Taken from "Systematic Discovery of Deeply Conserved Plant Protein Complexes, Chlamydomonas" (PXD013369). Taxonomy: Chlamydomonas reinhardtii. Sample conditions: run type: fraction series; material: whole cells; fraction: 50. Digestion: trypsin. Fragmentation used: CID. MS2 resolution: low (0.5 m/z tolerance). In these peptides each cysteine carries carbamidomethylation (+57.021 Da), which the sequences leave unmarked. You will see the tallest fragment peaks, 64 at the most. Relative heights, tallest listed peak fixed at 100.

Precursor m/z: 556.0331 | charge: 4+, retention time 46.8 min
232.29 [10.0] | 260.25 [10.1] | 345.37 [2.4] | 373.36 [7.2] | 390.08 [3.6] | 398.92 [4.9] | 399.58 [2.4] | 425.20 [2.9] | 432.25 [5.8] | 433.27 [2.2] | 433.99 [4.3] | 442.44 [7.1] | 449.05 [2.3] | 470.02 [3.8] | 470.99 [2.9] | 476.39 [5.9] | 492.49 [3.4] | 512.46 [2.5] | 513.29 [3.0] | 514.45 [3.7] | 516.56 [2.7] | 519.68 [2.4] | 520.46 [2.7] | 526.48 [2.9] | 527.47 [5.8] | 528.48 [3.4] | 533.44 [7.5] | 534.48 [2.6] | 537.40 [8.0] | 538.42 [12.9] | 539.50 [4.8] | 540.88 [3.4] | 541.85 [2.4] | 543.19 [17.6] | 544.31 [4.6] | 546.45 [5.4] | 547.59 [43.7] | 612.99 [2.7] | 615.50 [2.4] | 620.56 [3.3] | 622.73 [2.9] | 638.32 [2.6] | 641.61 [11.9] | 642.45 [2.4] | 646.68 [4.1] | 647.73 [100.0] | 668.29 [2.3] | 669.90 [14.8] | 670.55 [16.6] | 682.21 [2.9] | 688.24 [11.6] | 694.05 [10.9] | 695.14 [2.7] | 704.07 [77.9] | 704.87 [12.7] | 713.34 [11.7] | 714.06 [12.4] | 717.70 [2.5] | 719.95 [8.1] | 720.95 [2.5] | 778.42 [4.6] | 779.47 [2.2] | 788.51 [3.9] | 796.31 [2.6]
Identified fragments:
y5: 533.44
y12^2: 641.61
y13^2 +G: 669.90
y14^2 +S: 713.34
y19^3: 694.05
b6: 668.29
b7 +Q: 796.31
y10-18^2 or b11-17^2: 547.59
y5+i: 534.48
Rank 1: AASHWDQSGGIQSHILSALSR (99%)
Theoretical neutral mass: 2220.1036 Da | Mass error: -0.1 ppm | Cleavages seen: 6 of 20 | Neutral mass: 2220.103 Da | Order not fixed by the main ion series: S3-D6, G10-L16, S17-R21